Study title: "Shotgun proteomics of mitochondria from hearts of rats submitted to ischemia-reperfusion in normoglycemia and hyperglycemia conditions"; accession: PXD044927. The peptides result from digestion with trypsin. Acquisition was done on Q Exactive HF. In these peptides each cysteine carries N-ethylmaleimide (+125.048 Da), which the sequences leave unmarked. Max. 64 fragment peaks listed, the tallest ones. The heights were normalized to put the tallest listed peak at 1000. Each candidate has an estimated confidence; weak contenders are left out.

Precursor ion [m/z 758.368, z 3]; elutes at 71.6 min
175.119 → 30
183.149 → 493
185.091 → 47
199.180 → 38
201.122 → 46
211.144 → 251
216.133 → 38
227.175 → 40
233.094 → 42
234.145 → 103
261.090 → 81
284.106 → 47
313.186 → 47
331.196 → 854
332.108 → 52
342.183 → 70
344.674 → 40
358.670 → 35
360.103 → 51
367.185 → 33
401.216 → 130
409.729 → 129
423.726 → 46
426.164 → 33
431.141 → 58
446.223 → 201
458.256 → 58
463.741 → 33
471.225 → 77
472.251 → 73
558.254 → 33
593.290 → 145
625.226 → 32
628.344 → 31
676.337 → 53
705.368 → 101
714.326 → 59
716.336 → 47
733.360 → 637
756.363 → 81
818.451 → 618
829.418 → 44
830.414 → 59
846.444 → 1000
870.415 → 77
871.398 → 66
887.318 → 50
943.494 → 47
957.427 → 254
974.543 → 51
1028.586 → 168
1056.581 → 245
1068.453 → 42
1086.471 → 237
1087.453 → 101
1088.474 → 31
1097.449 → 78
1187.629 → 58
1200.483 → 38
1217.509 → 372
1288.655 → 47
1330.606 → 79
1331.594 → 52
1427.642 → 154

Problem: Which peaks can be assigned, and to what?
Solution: y2 +SK at 234.145; y3 +P at 331.196; y4 +D at 446.223; y5 +F at 593.290; y8 +SNY at 957.427; y9 +E at 1086.471; y10 +M at 1217.509; y12 +PI at 1427.642; y12^2 at 714.326; b5 at 676.337; b6 +G at 733.360; b6^2 at 367.185; b7 +L at 846.444; b7^2 at 423.726; b8 +P at 943.494; b8^2 at 472.251; b9 +I at 1056.581; b10 +M at 1187.629; y2-H2O at 216.133; y3-H2O at 313.186; y9-H2O at 1068.453; y10-NH3 at 1200.483; b6-NH3 at 716.336; b6-NH3^2 at 358.670; b7-NH3 at 829.418; b8-NH3^2 at 463.741; a6 at 705.368; a7 at 818.451; a9 at 1028.586; int(LP-CO) at 183.149; int(PS) at 185.091; int(LP) at 211.144; int(ME-CO) at 233.094; int(ME) at 261.090; int(PIM) at 342.183; int(YFD) at 426.164; int(PIME) at 471.225; int(PIMES) at 558.254

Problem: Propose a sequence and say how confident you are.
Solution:
1. YRELNGLPIMESNYFDPSK	99%